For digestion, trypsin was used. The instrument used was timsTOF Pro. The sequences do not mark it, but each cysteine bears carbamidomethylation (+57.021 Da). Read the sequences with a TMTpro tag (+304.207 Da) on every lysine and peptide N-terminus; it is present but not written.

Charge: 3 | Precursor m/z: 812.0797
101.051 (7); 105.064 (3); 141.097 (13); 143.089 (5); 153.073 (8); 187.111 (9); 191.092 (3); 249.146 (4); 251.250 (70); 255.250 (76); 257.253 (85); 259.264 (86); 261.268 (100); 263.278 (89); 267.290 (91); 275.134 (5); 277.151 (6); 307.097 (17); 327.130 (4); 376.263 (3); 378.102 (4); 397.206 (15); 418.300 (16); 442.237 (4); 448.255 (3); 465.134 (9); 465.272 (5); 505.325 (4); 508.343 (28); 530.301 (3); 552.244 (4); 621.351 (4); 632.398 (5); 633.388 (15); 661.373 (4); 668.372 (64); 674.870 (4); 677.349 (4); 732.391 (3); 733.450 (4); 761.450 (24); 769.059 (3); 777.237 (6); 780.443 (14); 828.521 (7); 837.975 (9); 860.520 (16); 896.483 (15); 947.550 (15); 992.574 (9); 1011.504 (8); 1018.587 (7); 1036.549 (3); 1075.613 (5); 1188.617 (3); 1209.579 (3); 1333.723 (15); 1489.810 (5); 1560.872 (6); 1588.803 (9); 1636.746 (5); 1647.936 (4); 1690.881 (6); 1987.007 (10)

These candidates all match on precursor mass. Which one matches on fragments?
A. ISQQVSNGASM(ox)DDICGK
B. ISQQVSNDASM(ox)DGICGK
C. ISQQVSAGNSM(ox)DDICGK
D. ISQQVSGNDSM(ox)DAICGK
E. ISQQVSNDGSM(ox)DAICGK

C
Matched b and y fragment ions: 10 for A, 8 for B, 12 for C, 8 for D and 8 for E.

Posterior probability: 99%
Ion assignments: 668.372 = y3, 508.343 = y2, 761.450 = b4, 860.520 = b5, 418.300 = b1, 633.388 = b3, 896.483 = y5, 947.550 = b6, 1011.504 = y6, 1018.587 = b7, 1636.746 = b13-NH3, 1075.613 = b8, 505.325 = b2, 733.450 = a4